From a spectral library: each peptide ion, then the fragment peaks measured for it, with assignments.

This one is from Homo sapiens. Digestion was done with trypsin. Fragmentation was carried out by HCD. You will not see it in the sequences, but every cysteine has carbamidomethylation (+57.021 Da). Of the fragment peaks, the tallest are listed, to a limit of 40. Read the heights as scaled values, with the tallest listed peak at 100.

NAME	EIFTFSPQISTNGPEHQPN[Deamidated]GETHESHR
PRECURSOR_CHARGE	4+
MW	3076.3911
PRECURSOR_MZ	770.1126
# mass/charge	relative abundance	annotation
120.082	45.8	imm F
175.120	9.0	y1
197.130	12.5
215.141	71.4	a2
221.130	26.4	int(FT-CO)
225.125	10.3	b2-H2O
226.120	36.8	int(PQ)
231.115	13.1	int(FT-H2O)
243.135	36.9	b2
249.125	24.4	int(FT)
339.206	11.8	int(PQI)
372.195	11.4	b3-H2O
378.184	10.7
390.205	9.6	b3
426.238	10.1	int(SPQI)
455.232	31.0
473.243	26.3	b4-H2O
476.718	14.0	y8²⁺
582.760	26.3	y10²⁺
589.023	10.7
589.274	11.8	int(PEHQP)
595.287	13.9
672.298	9.6	y18³⁺
747.003	10.0
773.350	10.1
779.358	18.9
785.030	100.0	y21³⁺
808.369	12.3
814.042	34.5	y22³⁺
828.371	10.3	y14²⁺
851.371	9.1
856.886	20.2	y15²⁺
913.904	14.2	y16²⁺
952.431	24.7	y8
964.428	22.2	y17²⁺
1007.943	65.9	y18²⁺
1064.485	46.4	y19²⁺
1164.513	45.2	y10
1177.040	28.4	y21²⁺
1220.560	10.3	y22²⁺
//
Conf.: high, 99%

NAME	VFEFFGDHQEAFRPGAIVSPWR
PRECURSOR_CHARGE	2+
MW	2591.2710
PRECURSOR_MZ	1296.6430
# mass/charge	relative abundance	annotation
120.079	1.4	imm F
138.053	4.2
168.063	2.8
175.119	5.0	y1
204.087	3.4
247.142	1.5	b2
366.139	3.0
376.183	1.8	b3
441.223	2.3	y3-NH3
458.250	3.0	y3
545.282	2.9	y4
644.346	1.7	y5
678.881	1.6	y12²⁺
858.938	1.6
867.452	3.0	y15-NH3²⁺
867.943	3.0
875.960	100.0	y15²⁺
924.468	1.5	y16-H2O²⁺
924.964	1.9	y16-NH3²⁺
979.428	1.9	b8
982.546	9.5	y9
1107.499	1.6	b9
1109.053	7.1	y19²⁺
1121.636	1.6
1174.090	1.5
1218.586	1.4
1236.533	4.9	b10
1265.648	3.6
1275.633	3.5
1279.134	2.2
1279.609	2.9
1282.140	2.5
1282.620	2.1
1287.649	19.6	prec-H2O²⁺
1288.137	37.3	prec-NH3²⁺
1298.662	6.2
1356.757	3.3	y12
1596.853	1.8
1610.732	2.7	b13
1611.763	1.9
//
Conf.: high, 99%

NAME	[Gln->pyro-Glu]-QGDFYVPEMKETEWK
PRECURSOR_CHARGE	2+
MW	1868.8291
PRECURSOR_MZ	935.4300
# mass/charge	relative abundance	annotation
120.083	18.7	imm F
129.104	2.9	y1-H2O
130.088	2.6	y1-NH3
136.078	9.7	imm Y
147.115	3.0	y1
159.094	3.9	imm W
227.106	3.7	int(PE)
284.090	3.5	b3
333.196	8.6	y2
403.167	34.1	a4
431.162	56.7	b4
486.243	3.7	int(PEMK)
563.289	4.1	y4
566.232	29.6	a5
589.290	21.5	y9²⁺
594.228	40.7	b5
597.275	2.7
615.294	2.7
638.826	4.6	y10²⁺
665.295	2.5
692.333	3.6	y5
693.300	5.8	b6
706.447	1.4
714.440	1.3
716.342	3.3	int(PEMKET)
793.897	1.3	y12²⁺
794.404	1.8	y12²⁺ iso1
820.428	3.9	y6
827.375	2.8
845.383	10.5
951.476	7.5	y7
1031.462	10.6
1080.521	2.4	y8
1159.550	3.9	y9-H2O
1160.570	2.3
1177.572	100.0	y9
1256.645	2.7
1276.639	12.7	y10
1439.705	3.5	y11
1537.663	2.9	b13
//
Conf.: high, 99%